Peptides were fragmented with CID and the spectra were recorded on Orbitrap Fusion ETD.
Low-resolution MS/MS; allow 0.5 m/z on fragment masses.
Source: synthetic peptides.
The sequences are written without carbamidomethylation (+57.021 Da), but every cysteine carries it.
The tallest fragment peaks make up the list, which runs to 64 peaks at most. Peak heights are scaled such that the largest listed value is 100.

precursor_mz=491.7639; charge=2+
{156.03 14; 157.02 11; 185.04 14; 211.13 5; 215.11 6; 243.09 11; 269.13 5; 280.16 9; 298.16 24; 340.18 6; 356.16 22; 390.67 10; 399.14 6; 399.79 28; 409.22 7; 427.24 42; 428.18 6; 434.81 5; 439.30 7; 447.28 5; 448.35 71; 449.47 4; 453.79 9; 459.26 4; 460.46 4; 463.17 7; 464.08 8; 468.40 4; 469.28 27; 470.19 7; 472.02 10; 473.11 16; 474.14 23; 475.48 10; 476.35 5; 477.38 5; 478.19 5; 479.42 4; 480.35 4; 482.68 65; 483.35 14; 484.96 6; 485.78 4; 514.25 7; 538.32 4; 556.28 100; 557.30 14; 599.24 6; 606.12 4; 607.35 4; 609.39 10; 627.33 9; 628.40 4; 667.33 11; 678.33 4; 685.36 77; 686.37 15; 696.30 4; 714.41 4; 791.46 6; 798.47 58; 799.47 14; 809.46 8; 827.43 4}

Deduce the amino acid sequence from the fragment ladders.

Taking the precursor at m/z 491.7639 with its charge of 2+, we get a neutral mass of 981.513 Da.

Series: y; read from: C-terminus; start: water plus a proton (19.018):
y1 156.03: +137.01 = H
y2 269.13: +113.10 = L/I
y3 356.16: +87.03 = S
y4 469.28: +113.12 = L/I
y5 556.28: +87.00 = S
y6 685.36: +129.08 = E
y7 798.47: +113.11 = L/I
MH+ exceeds the last y ion by 184.05, corresponding to possibly A + L/I, or P + S (order not shown)

With a proton (1.007) as the starting point, the b ladder from the N-terminus reads:
b2 185.04: +184.03 = possibly A + L/I, or P + S (order not shown)
b3 298.16: +113.12 = L/I
b4 427.24: +129.08 = E
b5 514.25: +87.01 = S
b6 627.33: +113.08 = L/I
b7 714.41: +87.08 = S
b8 827.43: +113.02 = L/I
Subtract the last b ion from the whole peptide (MH+, less water): 137.08 = H

Together the steps give (184.03 Da)LESLSLH, with each open stretch written as its mass. L = Leu or Ile.

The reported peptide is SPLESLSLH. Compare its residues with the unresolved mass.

184.03 = SP (calculated 184.085)
Peptide mass: 981.513 Da (calculated).

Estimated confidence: high, 99%
Explained peaks:
mz,ion
156.03,y1 +H
269.13,y2 +L
356.16,y3 +S
469.28,y4 +L
556.28,y5 +S
685.36,y6 +E
798.47,y7 +L
399.79,y7^2+
448.35,y8^2+ +P
185.04,b2 +SP
298.16,b3 +L
427.24,b4 +E
514.25,b5 +S
627.33,b6 +L
714.41,b7 +S
827.43,b8 +L
538.32,y5-H2O
667.33,y6-H2O
280.16,b3-H2O
409.22,b4-H2O
609.39,b6-H2O
696.30,b7-H2O
809.46,b8-H2O
482.68,parent-H2O^2+
428.18,b4 M+1
470.19,y4 M+1
557.30,y5 M+1
628.40,b6 M+1
686.37,y6 M+1
799.47,y7 M+1